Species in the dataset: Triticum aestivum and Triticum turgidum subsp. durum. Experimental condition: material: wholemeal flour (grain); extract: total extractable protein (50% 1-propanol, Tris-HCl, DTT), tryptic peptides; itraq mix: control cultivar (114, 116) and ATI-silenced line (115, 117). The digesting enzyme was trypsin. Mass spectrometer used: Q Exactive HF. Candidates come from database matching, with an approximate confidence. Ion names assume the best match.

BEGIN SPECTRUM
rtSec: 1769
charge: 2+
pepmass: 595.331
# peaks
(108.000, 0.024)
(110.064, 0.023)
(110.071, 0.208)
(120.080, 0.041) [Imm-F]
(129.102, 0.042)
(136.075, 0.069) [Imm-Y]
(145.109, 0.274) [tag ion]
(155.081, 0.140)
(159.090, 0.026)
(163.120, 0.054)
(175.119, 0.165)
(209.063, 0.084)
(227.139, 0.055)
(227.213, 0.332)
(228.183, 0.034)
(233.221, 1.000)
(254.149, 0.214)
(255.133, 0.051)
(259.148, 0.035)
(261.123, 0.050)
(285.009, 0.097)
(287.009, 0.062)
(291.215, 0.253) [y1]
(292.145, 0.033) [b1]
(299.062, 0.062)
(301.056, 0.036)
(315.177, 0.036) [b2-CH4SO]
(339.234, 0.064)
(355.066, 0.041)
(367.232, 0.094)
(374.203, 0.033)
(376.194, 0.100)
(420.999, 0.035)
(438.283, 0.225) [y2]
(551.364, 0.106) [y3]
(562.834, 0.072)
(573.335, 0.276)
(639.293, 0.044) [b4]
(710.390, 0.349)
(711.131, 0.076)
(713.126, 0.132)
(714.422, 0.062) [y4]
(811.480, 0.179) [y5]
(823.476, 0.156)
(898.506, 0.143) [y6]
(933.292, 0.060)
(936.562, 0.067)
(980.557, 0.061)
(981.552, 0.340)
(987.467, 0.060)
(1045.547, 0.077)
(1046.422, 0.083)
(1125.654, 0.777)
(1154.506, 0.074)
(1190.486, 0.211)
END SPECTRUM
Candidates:
#1 [iTRAQ4plex]-M[Oxidation]SPYLFK[iTRAQ4plex] (prob. 0.99)
Backbone bonds with an ion: 6 of 6
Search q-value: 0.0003
Order taken from the database: none